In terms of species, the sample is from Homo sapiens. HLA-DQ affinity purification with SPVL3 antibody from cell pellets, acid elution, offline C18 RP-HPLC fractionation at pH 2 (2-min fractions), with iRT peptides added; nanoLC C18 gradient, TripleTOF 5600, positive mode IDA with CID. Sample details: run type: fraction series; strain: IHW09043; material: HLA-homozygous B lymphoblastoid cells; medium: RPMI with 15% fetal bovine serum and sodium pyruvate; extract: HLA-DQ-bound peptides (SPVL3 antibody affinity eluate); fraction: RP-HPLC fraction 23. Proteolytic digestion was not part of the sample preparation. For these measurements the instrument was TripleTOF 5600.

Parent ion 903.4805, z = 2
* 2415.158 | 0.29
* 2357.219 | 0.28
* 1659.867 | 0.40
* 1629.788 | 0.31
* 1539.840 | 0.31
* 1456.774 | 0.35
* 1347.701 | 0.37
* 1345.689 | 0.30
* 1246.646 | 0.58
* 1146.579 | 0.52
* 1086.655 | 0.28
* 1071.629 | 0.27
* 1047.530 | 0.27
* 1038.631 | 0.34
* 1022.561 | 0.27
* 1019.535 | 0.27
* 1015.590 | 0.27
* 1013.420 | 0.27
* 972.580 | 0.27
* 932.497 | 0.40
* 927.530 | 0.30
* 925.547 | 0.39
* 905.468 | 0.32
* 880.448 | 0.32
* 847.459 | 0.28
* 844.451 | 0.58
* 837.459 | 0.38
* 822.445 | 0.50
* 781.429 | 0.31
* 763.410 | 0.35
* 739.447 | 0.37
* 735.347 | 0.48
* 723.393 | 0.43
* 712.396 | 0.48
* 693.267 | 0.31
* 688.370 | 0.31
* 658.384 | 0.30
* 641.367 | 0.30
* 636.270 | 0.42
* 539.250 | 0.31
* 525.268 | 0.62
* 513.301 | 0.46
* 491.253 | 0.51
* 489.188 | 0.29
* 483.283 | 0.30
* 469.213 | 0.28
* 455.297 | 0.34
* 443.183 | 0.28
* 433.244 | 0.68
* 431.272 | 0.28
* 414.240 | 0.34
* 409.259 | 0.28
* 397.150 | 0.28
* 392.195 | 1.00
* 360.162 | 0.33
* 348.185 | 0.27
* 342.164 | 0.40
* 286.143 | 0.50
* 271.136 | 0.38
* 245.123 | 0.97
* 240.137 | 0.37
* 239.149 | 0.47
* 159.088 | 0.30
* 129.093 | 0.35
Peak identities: 431.272 = y4 | 658.384 = y6 | 844.451 = y8 | 972.580 = y9 | 1071.629 = y10 | 781.429 = y14^2 | 489.188 = b4 | 636.270 = b5 | 735.347 = b6 | 1019.535 = b9 | 688.370 = b12^2 | 837.459 = b15^2 | 286.143 = y3-17 | 414.240 = y4-17 | 641.367 = y6-17 | 1659.867 = y15-17 | 360.162 = int. DPF
Sequences that fit:
#1 EDPFFVVKGEVQKAVN (98%)
Formula: C83H128N20O25
Theoretical neutral mass: 1804.9359 Da
Precursor error: +5.8 ppm
Matched intensity: 25%
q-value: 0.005
Source protein: Syntaxin-6 (STX6, O43752)
Protein positions: 4-19
Organism: Homo sapiens
Observed mass: 1804.946 Da